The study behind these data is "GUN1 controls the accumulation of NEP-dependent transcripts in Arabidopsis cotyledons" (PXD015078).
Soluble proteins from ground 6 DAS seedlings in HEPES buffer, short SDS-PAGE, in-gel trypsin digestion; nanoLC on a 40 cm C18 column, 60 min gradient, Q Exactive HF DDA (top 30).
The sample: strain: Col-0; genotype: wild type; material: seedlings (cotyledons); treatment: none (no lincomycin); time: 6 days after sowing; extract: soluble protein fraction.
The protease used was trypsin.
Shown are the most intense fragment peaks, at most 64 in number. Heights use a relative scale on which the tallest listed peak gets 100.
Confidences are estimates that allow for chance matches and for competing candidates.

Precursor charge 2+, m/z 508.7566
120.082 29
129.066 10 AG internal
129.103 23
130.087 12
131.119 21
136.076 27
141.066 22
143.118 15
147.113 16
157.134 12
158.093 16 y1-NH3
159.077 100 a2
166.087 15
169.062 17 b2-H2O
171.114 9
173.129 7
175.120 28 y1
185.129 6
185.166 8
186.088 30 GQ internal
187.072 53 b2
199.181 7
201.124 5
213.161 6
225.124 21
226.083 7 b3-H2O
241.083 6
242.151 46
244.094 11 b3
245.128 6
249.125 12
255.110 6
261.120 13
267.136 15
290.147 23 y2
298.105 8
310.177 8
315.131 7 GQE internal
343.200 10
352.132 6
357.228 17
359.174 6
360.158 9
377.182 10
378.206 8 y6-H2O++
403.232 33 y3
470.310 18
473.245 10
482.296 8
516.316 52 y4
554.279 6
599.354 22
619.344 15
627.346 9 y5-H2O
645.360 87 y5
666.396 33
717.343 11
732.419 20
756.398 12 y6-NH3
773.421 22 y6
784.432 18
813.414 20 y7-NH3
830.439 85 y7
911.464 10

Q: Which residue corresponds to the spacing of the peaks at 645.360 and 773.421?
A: The observed gap, 128.061, agrees with the residue mass of glutamine (Q), 128.059.

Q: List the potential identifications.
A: DAGQELLS[+27.9949]R (confidence 0.90)